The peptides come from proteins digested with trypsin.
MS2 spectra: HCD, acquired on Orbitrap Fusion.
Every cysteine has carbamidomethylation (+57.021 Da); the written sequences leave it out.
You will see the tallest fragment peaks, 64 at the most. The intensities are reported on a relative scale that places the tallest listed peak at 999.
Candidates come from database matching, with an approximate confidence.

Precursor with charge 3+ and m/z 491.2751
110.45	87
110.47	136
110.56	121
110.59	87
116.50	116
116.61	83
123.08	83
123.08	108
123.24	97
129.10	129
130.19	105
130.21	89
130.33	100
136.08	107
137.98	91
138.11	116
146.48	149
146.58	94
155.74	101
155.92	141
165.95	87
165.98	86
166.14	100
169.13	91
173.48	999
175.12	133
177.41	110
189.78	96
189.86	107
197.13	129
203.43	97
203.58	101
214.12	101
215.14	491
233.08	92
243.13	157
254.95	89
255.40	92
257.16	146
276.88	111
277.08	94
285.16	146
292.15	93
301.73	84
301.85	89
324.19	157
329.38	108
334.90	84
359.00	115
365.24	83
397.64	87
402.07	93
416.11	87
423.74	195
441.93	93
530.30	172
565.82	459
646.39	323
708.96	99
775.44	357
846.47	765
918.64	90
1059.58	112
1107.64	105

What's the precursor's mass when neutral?
A neutral mass of 1470.803 Da follows from (m/z − 1.00728) × 3.

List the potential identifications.
#1 ELVAGGVAETEIKR (confident, 99%)

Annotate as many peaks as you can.
- y1, 175.12
- y5, 646.39
- y6, 775.44
- y7, 846.47
- y7(2+), 423.74
- y10, 1059.58
- y10(2+), 530.30
- y11(2+), 565.82
- b2, 243.13
- b3-H2O, 324.19
- a2, 215.14
- int(GGV), 214.12
- int(VAGG), 285.16

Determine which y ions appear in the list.
y1, y5, y6, y7, y10 and y11.